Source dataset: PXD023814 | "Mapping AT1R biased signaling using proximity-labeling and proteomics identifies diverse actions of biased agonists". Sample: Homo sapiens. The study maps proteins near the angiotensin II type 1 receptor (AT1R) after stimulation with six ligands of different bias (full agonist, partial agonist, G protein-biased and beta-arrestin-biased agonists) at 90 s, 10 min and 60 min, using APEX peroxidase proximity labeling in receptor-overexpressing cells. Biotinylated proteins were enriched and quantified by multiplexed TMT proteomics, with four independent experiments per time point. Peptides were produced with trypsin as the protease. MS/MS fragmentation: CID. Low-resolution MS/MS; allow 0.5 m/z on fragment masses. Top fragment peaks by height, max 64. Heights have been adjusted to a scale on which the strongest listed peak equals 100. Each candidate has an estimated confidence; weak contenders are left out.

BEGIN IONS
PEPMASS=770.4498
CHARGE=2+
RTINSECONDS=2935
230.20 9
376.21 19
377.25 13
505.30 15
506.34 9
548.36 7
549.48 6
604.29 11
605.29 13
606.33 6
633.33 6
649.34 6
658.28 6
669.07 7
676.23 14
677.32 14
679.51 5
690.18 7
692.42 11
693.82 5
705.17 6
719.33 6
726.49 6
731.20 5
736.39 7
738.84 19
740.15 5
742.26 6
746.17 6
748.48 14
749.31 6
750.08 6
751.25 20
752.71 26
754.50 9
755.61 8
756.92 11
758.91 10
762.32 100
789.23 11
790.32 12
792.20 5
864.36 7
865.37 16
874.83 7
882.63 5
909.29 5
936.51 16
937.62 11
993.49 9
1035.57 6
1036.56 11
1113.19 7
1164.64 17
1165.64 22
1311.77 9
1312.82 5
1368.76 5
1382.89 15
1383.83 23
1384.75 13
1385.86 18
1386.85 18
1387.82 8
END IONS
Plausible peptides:
#1 [+229.1629]-FGNGALFVEK[+229.1629]: 99%
Elemental formula: C67[13C]8H116N14[15N]2O18
Mass error: -0.8 ppm
Bonds covered: 7 of 9
Precursor neutral mass: 1538.885 Da
Residues the ladder does not order: F1-N3
Marked peaks: 762.32: precursor-NH3^2+, 751.25: y4, 376.21: y1, 1164.64: b9, 936.51: b7, 505.30: y2, 676.23: b5, 605.29: b4, 604.29: y3, 789.23: b6, 937.62: b7 13C, 548.36: b3, 864.36: y5, 606.33: b4 13C, 1035.57: b8, 658.28: b5-H2O